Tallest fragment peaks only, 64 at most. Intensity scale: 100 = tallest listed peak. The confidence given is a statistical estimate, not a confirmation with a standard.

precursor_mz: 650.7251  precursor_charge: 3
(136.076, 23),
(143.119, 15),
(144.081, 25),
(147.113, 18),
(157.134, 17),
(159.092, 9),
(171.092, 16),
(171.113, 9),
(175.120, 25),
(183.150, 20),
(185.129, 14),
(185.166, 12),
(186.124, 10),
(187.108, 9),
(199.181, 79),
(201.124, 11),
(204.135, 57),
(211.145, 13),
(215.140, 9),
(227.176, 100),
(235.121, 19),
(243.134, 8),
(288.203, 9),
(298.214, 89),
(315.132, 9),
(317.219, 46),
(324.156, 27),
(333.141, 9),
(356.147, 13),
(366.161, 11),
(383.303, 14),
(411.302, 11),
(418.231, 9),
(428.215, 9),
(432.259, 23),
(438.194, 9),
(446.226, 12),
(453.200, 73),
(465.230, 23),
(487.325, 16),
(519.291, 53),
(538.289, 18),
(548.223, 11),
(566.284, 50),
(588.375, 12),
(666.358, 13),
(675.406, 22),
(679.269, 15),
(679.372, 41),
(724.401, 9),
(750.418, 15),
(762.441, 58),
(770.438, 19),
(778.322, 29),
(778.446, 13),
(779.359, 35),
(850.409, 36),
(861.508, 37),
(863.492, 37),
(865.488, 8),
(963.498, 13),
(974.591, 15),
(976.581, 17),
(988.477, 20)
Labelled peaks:
ion	m/z
y1 +K	147.113
y2 +G	204.135
y3 +I	317.219
y5 +GI	487.325
y6 +T	588.375
y7 +S	675.406
y8 +S	762.441
y9 +V	861.508
y10 +L	974.591
y15++	770.438
b2 +LL	227.176
b3 +A	298.214
b4 +I	411.302
b8	863.492
b9 +I	976.581
y2-H2O	186.124
y2-NH3	187.108
a2	199.181
a4	383.303
int GI-CO	143.119
int LA-CO	157.134
int GI	171.113
int IP-CO	183.150
int LA	185.129
int IP	211.145
int EI-CO	215.140
int EI	243.134
int PPE	324.156
int SSTG	333.141
int PEE	356.147
int PPEE	453.200
int PPEEI	566.284
int PPEEIL	679.372
Candidate: LLAIPPEEILVSSTGIIGK
Confidence in the match: 99%
Chemical formula: C90H156N20O27; Theoretical neutral mass: 1949.1449 Da; Cleavages seen: 13 of 18; From protein: Arginine biosynthesis bifunctional protein ArgJ (argJ, Q1PZS8); Protein positions: 110-128; Species: Kuenenia stuttgartiensis; Measured neutral mass: 1949.153 Da

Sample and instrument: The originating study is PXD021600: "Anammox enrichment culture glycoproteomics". The study's record names Candidatus Kuenenia stuttgartensis and Candidatus Brocadia sapporoensis. Sample details: material: enrichment culture biomass. enzyme=trypsin. Fragmentation was carried out by HCD, with Q Exactive as the instrument.